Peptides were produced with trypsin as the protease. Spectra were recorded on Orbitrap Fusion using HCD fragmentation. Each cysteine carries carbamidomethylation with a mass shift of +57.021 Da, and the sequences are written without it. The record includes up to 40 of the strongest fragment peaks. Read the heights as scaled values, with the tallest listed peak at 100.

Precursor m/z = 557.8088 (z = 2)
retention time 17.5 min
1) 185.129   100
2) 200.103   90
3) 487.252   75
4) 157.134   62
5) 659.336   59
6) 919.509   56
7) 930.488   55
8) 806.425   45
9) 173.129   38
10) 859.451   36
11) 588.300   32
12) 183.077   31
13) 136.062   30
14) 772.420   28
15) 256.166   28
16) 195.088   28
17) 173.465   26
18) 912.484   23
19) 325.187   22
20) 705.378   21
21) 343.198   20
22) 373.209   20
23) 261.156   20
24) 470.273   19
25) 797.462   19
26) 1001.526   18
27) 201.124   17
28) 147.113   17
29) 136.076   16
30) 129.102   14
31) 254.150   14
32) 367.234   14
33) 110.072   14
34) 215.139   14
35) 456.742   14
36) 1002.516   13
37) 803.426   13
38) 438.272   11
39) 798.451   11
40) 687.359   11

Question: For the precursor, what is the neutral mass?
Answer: Take the m/z, subtract 1.00728, multiply what remains by 2, and you get 1113.603 Da.

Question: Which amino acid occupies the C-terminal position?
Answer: Lysine, written K.

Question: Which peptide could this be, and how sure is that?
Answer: LAASLATPENK
Match probability: 0.99
Lower-ranked matches: none found

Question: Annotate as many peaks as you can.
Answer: 147.113 = y1; 261.156 = y2; 487.252 = y4; 588.300 = y5; 659.336 = y6; 772.420 = y7; 859.451 = y8; 930.488 = y9; 1001.526 = y10; 185.129 = b2; 256.166 = b3; 343.198 = b4; 129.102 = y1-H2O; 912.484 = y9-H2O; 456.742 = y9-H2O^2+; 325.187 = b4-H2O; 438.272 = b5-H2O; 157.134 = a2; 173.129 = SL-CO internal; 201.124 = SL internal; 373.209 = SLAT internal

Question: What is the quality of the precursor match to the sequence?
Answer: m/z calculated: 557.8088. Resulting error: +0.1 ppm.

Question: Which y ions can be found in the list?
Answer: y1, y2, y4, y5, y6, y7, y8, y9 and y10.

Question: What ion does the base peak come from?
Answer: The identity of the m/z 185.129 peak is b2: the first 2 residues (LA), charge 1+.

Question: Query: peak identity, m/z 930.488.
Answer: m/z: 930.488 | Ion: y9 | Description: the last 9 residues (ASLATPENK), charge 1+